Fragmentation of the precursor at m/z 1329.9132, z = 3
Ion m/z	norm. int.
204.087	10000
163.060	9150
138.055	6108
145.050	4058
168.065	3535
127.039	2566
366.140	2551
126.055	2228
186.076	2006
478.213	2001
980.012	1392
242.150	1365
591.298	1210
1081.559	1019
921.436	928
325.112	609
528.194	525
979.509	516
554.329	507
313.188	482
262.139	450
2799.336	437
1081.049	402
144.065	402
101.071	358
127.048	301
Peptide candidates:
1. LQLQALQQNGSSVLSEDK, glycosylated (about 2029 Da of glycan, composition uncertain), taking the precursor as the M+1 isotope peak (prob. 0.90)
Neutral mass: 3986.718 Da
What each peak is: immonium Q = 101.071, oxonium HexNAc fragment = 138.055, oxonium HexNAc fragment = 144.065, oxonium HexNAc-2H2O = 168.065, oxonium HexNAc-H2O = 186.076, oxonium HexNAc = 204.087, b2 = 242.150, y2 = 262.139, LQA internal = 313.188, oxonium HexHexNAc = 366.140, y4 = 478.213, oxonium Hex2HexNAc = 528.194, b5 = 554.329, y5 = 591.298, Y0++ = 979.509, Y1++ = 1081.049, Y1++ isotope = 1081.559

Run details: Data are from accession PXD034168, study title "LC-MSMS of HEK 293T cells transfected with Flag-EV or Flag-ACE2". The sample analysed here came from Homo sapiens. Experimental condition: strain: HEK293T; material: cell lysate; genotype: Flag-ACE2 overexpression; treatment: bait: Flag-ACE2; extract: anti-FLAG M2 immunoprecipitation, whole gel lane. enzyme=trypsin. Acquired on Q Exactive HF with HCD.